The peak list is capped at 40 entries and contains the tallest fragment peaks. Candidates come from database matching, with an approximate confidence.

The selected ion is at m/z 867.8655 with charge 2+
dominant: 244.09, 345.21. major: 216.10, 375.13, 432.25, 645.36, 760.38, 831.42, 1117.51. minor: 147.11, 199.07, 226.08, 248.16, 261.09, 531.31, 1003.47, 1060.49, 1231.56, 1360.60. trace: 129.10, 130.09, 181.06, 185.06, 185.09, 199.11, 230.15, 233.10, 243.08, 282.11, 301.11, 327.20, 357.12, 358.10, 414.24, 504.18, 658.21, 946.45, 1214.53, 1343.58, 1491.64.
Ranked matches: {"NEMENGGGDAN(+0.98)NVSPTK": 0.90, "NEMENGGGDANN(+0.98)VSPTK": 0.10}
Same sequence; the site is what is uncertain.
PTMs: deamidation on N11 | Explained intensity: 95% | Backbone bonds with an ion: 15 of 16 | Measured neutral mass: 1733.716 Da | Stretches of unproven order: N1-E2
Fragment ions under the best match: 129.10 y1-H2O+, 130.09 y1-NH3+, 147.11 y1+, 185.09 int(SP), 199.11 int(PT), 216.10 a2+, 226.08 b2-H2O+, 230.15 y2-H2O+, 233.10 int(EM-CO), 243.08 int(EM-H2O), 244.09 b2+, 248.16 y2+, 261.09 int(EM), 301.11 int(ENG), 327.20 y3-H2O+, 345.21 y3+, 357.12 b3-H2O+, 375.13 b3+, 414.24 y4-H2O+, 432.25 y4+, 504.18 b4+, 531.31 y5+, 645.36 y6+, 658.21 b6-NH3+, 760.38 y7+, 831.42 y8+, 946.45 y9+, 1003.47 y10+, 1060.49 y11+, 1117.51 y12+, 1214.53 y13-NH3+, 1231.56 y13+, 1343.58 y14-NH3+, 1360.60 y14+, 1491.64 y15+

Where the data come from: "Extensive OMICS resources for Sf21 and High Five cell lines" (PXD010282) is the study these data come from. The study covers Spodoptera frugiperda and Trichoplusia ni. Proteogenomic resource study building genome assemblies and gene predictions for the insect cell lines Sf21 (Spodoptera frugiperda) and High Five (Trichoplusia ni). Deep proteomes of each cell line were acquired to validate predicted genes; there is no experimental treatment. Recorded for this sample: strain: Sf21; material: cells; extract: tryptic peptides, high pH reversed-phase prefractionated; method: MaxQuant Andromeda peak list, HCD FTMS. The protease here was trypsin. Where isotope peaks gave a fragment's charge, it was converted to its singly charged m/z.